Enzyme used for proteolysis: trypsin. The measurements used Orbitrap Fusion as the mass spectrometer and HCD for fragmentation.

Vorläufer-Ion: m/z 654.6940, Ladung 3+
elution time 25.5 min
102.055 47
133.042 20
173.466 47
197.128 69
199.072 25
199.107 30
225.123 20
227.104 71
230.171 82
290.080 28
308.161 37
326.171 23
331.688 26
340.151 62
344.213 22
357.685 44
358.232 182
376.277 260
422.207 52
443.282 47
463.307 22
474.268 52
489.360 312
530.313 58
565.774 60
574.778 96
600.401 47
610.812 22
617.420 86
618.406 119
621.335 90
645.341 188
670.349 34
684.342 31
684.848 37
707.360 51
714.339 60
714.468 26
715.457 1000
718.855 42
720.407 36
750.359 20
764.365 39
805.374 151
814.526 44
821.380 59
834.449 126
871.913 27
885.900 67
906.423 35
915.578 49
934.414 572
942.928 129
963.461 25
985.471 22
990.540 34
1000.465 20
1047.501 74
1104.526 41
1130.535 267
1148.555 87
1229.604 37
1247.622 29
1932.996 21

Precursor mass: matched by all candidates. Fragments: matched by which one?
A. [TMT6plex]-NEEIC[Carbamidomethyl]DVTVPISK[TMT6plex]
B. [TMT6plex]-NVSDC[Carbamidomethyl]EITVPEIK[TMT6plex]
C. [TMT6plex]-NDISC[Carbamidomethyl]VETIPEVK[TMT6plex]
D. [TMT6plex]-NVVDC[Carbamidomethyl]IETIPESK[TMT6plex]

The peptide is [TMT6plex]-NVSDC[Carbamidomethyl]EITVPEIK[TMT6plex] (B).

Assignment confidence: 99%
Peak annotations: 102.06 imm E | 133.04 imm C(cam) | 197.13 internal-VP | 199.11 internal-PE-CO | 227.10 internal-PE | 230.17 cleaved tag | 290.08 internal-C[Carbamidomethyl]E | 308.16 internal-VPE-H2O | 326.17 internal-VPE | 344.21 b1 | 358.23 y4++ | 376.28 y1 | 443.28 b2 | 489.36 y2 | 530.31 b3 | 618.41 y3 | 645.34 b4 | 715.46 y4 | 805.37 b5 | 814.53 y5 | 906.42 a6 | 915.58 y6 | 934.41 b6 | 1047.50 b7 | 1130.54 b8-H2O | 1148.56 b8 | 1229.60 b9-H2O | 1247.62 b9